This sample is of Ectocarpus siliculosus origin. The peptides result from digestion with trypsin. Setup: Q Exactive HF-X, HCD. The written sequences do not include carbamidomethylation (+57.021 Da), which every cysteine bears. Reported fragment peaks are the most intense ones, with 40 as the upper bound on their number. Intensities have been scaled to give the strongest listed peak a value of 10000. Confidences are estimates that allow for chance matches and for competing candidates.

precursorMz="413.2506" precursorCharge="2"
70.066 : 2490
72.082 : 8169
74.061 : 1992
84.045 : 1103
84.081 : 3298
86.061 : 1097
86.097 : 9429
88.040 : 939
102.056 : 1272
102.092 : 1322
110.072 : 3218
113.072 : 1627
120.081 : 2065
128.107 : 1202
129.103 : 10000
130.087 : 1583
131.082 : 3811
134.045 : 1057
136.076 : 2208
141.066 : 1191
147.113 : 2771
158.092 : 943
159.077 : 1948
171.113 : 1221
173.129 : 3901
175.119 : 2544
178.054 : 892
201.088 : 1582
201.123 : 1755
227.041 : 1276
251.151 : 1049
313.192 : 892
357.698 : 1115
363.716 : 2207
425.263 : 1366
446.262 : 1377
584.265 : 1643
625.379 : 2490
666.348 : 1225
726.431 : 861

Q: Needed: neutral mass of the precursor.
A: Taking the proton mass 1.00728 off the m/z and then multiplying by 2 gives 824.487 Da.

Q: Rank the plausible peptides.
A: VTSLHLR
Match confidence: probable

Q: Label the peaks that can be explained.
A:
imm(V) 72.082
imm(T) 74.061
imm(L/I) 86.097
imm(H) 110.072
y1-NH3 158.092
a2 173.129
y1 175.119
b2 201.123
LH internal 251.151
y5 2+ 313.192
y6 2+ 363.716
y3 425.263
y5 625.379
y6 726.431

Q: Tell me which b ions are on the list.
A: b2.

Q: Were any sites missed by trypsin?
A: No.

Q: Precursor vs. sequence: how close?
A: Calc. m/z 413.2507, error -0.2 ppm.

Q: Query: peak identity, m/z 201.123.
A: The peak at m/z 201.123 is b2: the first 2 residues (VT), charge 1+.